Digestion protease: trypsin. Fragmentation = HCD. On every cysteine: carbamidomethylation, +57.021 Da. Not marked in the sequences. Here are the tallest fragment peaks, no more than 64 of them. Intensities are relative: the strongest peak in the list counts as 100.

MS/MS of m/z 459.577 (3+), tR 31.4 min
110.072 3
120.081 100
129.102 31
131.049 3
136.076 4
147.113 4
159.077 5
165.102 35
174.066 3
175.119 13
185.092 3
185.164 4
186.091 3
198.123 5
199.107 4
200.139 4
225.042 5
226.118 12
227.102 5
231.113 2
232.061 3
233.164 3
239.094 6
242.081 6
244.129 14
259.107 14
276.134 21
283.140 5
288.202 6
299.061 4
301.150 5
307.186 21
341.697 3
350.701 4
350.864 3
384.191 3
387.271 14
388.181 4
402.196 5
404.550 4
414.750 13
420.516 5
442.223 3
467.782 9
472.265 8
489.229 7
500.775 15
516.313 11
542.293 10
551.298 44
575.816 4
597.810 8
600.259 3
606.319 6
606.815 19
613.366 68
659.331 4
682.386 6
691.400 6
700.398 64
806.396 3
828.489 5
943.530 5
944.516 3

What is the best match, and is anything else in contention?
FQTGN[Deamidated]KSPEVLR [firm, 99%]

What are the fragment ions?
175.119 y(1)
288.202 y(2)
387.271 y(3)
516.313 y(4)
613.366 y(5)
307.186 y(5)++
700.398 y(6)
350.701 y(6)++
828.489 y(7)
414.750 y(7)++
472.265 y(8)++
500.775 y(9)++
551.298 y(10)++
276.134 b(2)
682.386 y(6)-H2O
341.697 y(6)-H2O++
542.293 y(10)-H2O++
606.319 y(11)-H2O++
606.815 y(11)-NH3++
259.107 b(2)-NH3
159.077 int(TG)
185.092 int(SP)
199.107 int(PE-CO)
227.102 int(PE)
244.129 int(N[Deamidated]K)
301.150 int(GN[Deamidated]K)
388.181 int(GN[Deamidated]KS)
402.196 int(TGN[Deamidated]K)
120.081 imm F

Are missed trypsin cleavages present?
1, C-terminal to K6.

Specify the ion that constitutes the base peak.
m/z 120.081 is labelled imm F, which refers to the immonium ion of phenylalanine.